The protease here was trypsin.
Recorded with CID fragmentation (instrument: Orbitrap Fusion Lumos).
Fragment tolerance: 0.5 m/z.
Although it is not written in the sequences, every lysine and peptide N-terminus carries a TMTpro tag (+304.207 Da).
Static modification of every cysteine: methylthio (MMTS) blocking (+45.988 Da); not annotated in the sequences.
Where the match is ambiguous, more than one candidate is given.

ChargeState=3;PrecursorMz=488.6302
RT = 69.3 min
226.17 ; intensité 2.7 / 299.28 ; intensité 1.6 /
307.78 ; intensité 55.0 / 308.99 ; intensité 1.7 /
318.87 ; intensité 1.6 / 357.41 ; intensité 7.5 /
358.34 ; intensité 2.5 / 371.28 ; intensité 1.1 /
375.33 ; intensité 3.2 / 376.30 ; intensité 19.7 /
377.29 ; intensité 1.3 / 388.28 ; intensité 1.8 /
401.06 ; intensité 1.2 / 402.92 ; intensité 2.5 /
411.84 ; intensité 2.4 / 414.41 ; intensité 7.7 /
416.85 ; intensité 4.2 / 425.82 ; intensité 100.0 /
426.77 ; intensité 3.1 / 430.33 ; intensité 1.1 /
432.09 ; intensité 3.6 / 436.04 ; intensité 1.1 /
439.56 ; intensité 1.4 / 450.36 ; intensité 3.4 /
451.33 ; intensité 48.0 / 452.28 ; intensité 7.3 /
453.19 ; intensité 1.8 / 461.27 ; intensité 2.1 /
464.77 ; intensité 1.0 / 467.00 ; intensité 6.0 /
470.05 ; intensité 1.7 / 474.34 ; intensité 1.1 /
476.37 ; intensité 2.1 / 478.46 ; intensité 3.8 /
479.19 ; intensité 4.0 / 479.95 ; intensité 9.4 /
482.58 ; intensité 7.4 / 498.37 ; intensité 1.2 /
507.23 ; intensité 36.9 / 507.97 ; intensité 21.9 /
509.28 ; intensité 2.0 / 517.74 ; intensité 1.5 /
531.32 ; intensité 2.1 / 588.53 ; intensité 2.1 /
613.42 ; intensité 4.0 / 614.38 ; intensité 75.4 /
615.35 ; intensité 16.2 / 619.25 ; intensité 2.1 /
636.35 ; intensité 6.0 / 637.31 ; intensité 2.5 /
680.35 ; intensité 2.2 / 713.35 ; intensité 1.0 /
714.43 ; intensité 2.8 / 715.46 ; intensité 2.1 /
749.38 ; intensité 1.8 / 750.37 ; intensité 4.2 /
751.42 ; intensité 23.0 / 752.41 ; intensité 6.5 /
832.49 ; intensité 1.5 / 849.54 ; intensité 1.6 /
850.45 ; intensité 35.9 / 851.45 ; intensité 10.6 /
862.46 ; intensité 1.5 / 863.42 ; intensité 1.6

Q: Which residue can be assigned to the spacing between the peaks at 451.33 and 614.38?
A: The residue mass of tyrosine (Y) is 163.06, which matches the gap of 163.05.

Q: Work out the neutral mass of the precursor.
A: The value is 1462.869 Da, the product of (m/z − 1.00728) and 3.

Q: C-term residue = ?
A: Lysine [K].

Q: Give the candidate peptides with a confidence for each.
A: FIDAVYK (99%)

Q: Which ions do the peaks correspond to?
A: y1²⁺ = 226.17; y2²⁺ = 307.78; b4²⁺ = 376.30; b5²⁺ = 425.82; y5²⁺ = 450.36; y1 = 451.33; b6²⁺ or y6²⁺ = 507.23; y2 = 614.38; y2+i = 615.35; b3 = 680.35; b4 = 751.42; b4+i = 752.41; b5 = 850.45; b5+i = 851.45

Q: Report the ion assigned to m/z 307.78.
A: m/z 307.78 = y2²⁺; the last 2 residues (YK), charge 2+.

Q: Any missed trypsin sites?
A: No, none.